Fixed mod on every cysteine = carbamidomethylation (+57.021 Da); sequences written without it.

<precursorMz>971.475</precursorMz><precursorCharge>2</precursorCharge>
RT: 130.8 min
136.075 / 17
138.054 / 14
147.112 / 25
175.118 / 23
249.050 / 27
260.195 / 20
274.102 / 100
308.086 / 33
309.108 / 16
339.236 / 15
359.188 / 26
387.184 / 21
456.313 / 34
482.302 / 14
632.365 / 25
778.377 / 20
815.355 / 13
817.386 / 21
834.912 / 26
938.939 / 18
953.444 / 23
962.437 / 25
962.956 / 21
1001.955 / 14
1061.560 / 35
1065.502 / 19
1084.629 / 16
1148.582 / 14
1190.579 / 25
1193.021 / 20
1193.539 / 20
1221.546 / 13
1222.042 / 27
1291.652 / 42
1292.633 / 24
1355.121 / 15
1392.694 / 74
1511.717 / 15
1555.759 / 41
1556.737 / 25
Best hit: TGDIYTTENSIDRESLK
Certainty: confident
Also possible: n/a
Mods: none | Explained intensity: 51% | Backbone bonds with an ion: 9 of 16 | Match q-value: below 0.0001
Peak assignments:
- 136.075: Imm-Y
- 147.112: y1
- 260.195: y2
- 274.102: b3
- 359.188: a4
- 387.184: b4
- 632.365: y5
- 778.377: y13++
- 834.912: y14++
- 962.956: precursor-NH3++
- 1061.560: y9
- 1190.579: y10
- 1291.652: y11
- 1392.694: y12
- 1555.759: y13

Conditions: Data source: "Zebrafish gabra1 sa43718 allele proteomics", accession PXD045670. Source species: Danio rerio. Recorded for this sample: material: whole brain homogenate. The peptides result from digestion with trypsin. Instrument = Q Exactive.